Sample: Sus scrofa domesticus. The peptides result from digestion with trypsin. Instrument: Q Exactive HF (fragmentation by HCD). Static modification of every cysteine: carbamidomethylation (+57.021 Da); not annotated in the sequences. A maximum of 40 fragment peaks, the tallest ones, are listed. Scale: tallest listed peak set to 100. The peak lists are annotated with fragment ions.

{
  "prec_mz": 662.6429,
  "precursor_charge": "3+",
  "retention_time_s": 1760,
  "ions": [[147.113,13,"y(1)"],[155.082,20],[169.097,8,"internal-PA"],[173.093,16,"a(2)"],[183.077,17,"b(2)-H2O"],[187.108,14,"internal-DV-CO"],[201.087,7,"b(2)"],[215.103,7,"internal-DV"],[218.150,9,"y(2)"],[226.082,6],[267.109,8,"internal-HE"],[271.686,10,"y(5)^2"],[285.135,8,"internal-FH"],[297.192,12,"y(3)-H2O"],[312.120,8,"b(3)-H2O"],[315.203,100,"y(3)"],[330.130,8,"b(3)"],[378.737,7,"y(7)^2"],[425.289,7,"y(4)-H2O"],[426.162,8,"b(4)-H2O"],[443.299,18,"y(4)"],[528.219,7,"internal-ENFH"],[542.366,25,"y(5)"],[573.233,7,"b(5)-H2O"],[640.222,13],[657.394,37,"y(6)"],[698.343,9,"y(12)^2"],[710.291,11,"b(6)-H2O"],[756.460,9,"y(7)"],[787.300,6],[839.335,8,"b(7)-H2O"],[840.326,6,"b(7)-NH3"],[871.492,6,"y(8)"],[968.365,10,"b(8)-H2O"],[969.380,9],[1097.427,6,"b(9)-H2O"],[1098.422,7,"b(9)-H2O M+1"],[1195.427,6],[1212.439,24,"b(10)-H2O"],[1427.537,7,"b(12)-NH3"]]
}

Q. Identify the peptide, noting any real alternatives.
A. EAENFHEEEDVDVKPAK (0.99)

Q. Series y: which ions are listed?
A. y1, y2, y3, y4, y5, y6, y7, y8 and y12.

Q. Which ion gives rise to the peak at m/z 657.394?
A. m/z 657.394 is labelled y(6), which refers to the last 6 residues (DVKPAK), charge 1+.